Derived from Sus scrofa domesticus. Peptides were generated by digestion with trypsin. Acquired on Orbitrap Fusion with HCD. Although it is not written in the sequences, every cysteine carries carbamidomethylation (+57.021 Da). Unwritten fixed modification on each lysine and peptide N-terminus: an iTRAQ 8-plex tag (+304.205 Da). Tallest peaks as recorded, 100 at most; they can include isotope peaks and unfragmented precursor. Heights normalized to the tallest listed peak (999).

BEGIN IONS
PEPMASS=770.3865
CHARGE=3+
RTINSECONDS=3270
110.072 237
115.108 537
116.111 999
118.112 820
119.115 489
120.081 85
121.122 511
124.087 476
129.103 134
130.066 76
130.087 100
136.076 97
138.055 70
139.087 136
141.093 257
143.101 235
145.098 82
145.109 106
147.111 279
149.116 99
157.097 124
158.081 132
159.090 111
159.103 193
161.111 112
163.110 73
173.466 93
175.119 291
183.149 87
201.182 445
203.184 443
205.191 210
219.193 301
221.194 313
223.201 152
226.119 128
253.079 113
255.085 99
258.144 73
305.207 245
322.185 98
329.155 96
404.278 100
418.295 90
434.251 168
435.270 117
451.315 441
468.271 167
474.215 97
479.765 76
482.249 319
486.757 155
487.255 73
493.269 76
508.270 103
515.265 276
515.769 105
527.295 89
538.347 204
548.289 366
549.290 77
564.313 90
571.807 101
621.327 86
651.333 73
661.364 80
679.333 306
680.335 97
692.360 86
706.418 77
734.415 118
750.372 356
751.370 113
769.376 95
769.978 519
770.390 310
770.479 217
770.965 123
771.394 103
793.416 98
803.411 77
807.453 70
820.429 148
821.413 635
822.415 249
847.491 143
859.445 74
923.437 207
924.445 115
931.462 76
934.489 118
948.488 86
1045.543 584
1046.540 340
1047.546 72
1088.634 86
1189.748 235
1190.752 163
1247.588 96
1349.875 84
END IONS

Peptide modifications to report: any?
No.

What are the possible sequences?
1. ENMAALQSDPQQQELFR | 0.99

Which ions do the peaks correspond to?
reporter ion 116.111
reporter ion 118.112
b(5) 821.413
y(8) 1045.543
reporter ion 115.108
reporter ion 121.122
reporter ion 119.115
b(2) 548.289
b(4) 750.372
y(8) iso1 1046.540
b(3) 679.333
y(1) 175.119
b(5) iso1 822.415
b(1) 434.251
y(6) 820.429
b(6) 934.489
y(3) 435.270
b(4) iso1 751.370
y(2) 322.185
a(5) 793.416
b(3) iso1 680.335
y(10) 1247.588
y(4) 564.313
y(5) 692.360
y(7) 948.488
b(5)-H2O 803.411
b(2) iso1 549.290
y(7)-NH3 931.462
a(3) 651.333
y(8) iso2 1047.546

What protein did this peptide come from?
Very long-chain specific acyl-CoA dehydrogenase, mitochondrial (ACADVL, A0A0B8RTA8), residues 613 to 629.